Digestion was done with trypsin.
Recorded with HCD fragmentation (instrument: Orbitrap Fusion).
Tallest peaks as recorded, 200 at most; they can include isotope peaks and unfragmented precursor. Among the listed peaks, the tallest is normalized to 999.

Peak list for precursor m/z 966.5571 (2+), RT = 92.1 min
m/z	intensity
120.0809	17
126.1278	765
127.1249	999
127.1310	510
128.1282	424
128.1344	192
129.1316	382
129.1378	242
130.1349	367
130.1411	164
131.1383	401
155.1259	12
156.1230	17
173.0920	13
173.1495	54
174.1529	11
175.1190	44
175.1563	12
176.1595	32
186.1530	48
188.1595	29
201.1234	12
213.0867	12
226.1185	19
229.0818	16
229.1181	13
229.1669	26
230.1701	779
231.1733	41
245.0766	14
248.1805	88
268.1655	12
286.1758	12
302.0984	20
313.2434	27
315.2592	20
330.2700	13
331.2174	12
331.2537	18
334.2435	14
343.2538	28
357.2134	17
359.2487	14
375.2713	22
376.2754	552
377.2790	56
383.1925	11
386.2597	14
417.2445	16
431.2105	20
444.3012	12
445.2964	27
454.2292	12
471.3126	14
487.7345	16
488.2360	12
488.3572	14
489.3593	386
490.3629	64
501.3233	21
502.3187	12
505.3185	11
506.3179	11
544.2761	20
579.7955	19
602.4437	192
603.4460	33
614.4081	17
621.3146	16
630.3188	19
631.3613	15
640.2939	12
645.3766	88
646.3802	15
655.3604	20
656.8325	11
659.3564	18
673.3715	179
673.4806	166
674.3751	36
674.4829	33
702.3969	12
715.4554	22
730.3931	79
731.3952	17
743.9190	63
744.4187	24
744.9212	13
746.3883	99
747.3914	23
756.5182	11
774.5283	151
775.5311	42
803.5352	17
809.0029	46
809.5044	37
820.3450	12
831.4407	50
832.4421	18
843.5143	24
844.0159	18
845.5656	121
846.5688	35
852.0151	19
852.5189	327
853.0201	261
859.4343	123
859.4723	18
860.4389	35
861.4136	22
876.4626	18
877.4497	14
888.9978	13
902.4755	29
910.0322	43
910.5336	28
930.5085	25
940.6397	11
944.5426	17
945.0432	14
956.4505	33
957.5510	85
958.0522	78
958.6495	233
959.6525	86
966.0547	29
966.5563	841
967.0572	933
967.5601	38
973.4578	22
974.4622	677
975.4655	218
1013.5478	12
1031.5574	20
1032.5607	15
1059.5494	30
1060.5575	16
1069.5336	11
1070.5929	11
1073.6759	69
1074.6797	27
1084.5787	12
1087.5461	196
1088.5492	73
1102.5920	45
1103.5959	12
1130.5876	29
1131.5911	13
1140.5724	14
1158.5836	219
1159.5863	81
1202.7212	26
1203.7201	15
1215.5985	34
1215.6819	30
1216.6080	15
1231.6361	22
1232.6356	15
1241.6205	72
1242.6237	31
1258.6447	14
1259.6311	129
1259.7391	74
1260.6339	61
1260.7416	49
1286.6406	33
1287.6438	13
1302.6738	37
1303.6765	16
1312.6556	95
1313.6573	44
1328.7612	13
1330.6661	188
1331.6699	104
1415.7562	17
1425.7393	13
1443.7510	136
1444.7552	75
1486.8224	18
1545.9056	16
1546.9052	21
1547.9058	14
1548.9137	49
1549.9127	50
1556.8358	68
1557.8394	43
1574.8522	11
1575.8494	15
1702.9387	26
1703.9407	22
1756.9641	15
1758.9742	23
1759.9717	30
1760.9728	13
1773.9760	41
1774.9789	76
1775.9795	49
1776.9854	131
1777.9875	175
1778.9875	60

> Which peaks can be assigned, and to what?
376.2754: y1; 489.3593: y2; 602.4437: y3; 673.4806: y4; 774.5283: y5; 845.5656: y6; 958.6495: y7; 1073.6759: y8; 1202.7212: y9; 1259.7391: y10; 809.0029: y11^2; 852.5189: y12^2; 910.0322: y13^2; 229.0818: b2; 673.3715: b4; 730.3931: b5; 859.4343: b6; 974.4622: b7; 487.7345: b7^2; 1087.5461: b8; 544.2761: b8^2; 1158.5836: b9; 579.7955: b9^2; 1259.6311: b10; 630.3188: b10^2; 1330.6661: b11; 1443.7510: b12; 1556.8358: b13; 359.2487: y1-NH3; 756.5182: y5-H2O; 940.6397: y7-H2O; 471.3126: y7-NH3^2; 843.5143: y12-H2O^2; 655.3604: b4-H2O; 956.4505: b7-H2O; 1069.5336: b8-H2O; 1140.5724: b9-H2O; 1241.6205: b10-H2O; 621.3146: b10-H2O^2; 1312.6556: b11-H2O; 656.8325: b11-H2O^2; 1425.7393: b12-H2O; 645.3766: a4; 702.3969: a5; 831.4407: a6; 1059.5494: a8; 1130.5876: a9; 1231.6361: a10; 1302.6738: a11; 1415.7562: a12; 957.5510: prec-H2O^2; 966.5563: prec^2; 173.0920: int(AT); 201.1234: int(DL-CO); 229.1181: int(DL); 245.0766: int(ED); 268.1655: int(LAT-H2O); 286.1758: int(LAT); 302.0984: int(GED); 357.2134: int(LATA); 445.2964: int(SK(+229.16)); 502.3187: int(SK(+229.16)G); 631.3613: int(SK(+229.16)GE); 659.3564: int(K(+229.16)GED); 230.1701: intact tag; 126.1278: tag reporter; 127.1249: tag reporter; 127.1310: tag reporter; 128.1282: tag reporter; 128.1344: tag reporter; 129.1316: tag reporter; 129.1378: tag reporter; 130.1349: tag reporter; 130.1411: tag reporter; 131.1383: tag reporter; 231.1733: intact tag 13C; 377.2790: y1 13C; 488.2360: b7^2 13C; 490.3629: y2 13C; 603.4460: y3 13C; 646.3802: a4 13C; 674.3751: b4 13C; 674.4829: y4 13C; 731.3952: b5 13C; 775.5311: y5 13C; 809.5044: y11^2 13C; 832.4421: a6 13C; 844.0159: y12-H2O^2 13C; 846.5688: y6 13C; 853.0201: y12^2 13C; 860.4389: b6 13C; 910.5336: y13^2 13C; 958.0522: prec-H2O^2 13C; 959.6525: y7 13C; 967.0572: prec^2 13C; 967.5601: prec^2 13C2; 975.4655: b7 13C; 1060.5575: a8 13C; 1074.6797: y8 13C; 1088.5492: b8 13C; 1131.5911: a9 13C; 1159.5863: b9 13C; 1203.7201: y9 13C; 1232.6356: a10 13C; 1242.6237: b10-H2O 13C; 1260.6339: b10 13C; 1260.7416: y10 13C; 1303.6765: a11 13C; 1313.6573: b11-H2O 13C; 1331.6699: b11 13C; 1444.7552: b12 13C; 1557.8394: b13 13C

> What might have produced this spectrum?
(+42.01)-ADSK(+229.16)GEDLATAILK(+229.16)
Probability correct: 0.99
Could also be: none close

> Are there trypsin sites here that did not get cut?
After K4; 1 in total.

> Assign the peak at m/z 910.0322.
At m/z 910.0322: y13^2, corresponding to the last 13 residues (DSKGEDLATAILK), charge 2+.

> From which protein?
Transitional endoplasmic reticulum ATPase TER94 (TER94, Q7KN62), residues 2 to 15.